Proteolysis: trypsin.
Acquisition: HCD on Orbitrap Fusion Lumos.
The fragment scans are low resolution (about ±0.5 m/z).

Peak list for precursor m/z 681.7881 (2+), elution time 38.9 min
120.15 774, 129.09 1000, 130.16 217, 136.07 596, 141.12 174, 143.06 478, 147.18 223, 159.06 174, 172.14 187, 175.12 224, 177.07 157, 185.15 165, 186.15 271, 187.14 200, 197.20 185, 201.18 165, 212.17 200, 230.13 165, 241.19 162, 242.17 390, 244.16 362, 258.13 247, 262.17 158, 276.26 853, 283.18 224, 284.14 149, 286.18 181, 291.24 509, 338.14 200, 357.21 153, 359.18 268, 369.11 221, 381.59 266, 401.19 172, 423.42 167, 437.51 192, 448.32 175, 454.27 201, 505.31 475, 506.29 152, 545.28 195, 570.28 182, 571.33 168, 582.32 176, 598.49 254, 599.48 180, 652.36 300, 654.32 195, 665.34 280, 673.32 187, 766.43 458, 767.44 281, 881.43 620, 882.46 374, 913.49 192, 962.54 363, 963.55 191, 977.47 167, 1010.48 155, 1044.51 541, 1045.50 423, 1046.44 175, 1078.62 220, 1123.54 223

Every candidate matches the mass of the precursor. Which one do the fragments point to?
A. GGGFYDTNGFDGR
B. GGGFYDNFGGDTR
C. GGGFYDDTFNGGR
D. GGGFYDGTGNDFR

Answer: B

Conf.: confident, 99%
Peak labels:
- 175.12: y1 +R
- 276.26: y2 +T
- 448.32: y4 +GD
- 505.31: y5 +G
- 652.36: y6 +F
- 766.43: y7 +N
- 881.43: y8 +D
- 1044.51: y9 +Y
- 172.14: b3 +GGG
- 291.24: a4
- 454.27: a5
- 120.15: immonium F
- 136.07: immonium Y
- 506.29: y5 isotope
- 767.44: y7 isotope
- 882.46: y8 isotope
- 1045.50: y9 isotope